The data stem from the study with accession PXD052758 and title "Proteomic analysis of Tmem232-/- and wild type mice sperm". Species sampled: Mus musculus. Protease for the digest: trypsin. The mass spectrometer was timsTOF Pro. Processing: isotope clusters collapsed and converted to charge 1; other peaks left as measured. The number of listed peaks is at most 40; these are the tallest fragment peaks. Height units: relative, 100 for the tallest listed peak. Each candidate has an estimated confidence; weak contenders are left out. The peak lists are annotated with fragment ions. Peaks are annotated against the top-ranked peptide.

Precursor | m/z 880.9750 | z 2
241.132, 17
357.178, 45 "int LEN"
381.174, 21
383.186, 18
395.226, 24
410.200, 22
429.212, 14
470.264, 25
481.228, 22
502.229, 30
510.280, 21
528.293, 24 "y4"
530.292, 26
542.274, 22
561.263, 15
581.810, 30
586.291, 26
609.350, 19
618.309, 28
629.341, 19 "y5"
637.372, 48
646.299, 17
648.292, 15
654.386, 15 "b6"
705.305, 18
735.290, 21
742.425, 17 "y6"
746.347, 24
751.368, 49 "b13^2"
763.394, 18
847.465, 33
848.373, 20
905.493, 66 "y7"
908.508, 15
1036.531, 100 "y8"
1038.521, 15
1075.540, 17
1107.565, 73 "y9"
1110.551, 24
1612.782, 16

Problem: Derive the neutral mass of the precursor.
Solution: 1759.935 Da, which is the difference m/z − 1.00728 multiplied by 2.

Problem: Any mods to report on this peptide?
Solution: No, there is none to report.

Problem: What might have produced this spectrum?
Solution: ALLENIAMYLTHMLK (firm, 99%)

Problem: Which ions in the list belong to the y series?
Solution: y4, y5, y6, y7, y8 and y9.

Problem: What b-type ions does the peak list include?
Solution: b6 and b13.

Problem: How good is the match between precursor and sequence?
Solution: Computed m/z 880.9755, giving -0.6 ppm error.

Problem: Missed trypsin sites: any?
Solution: None were missed.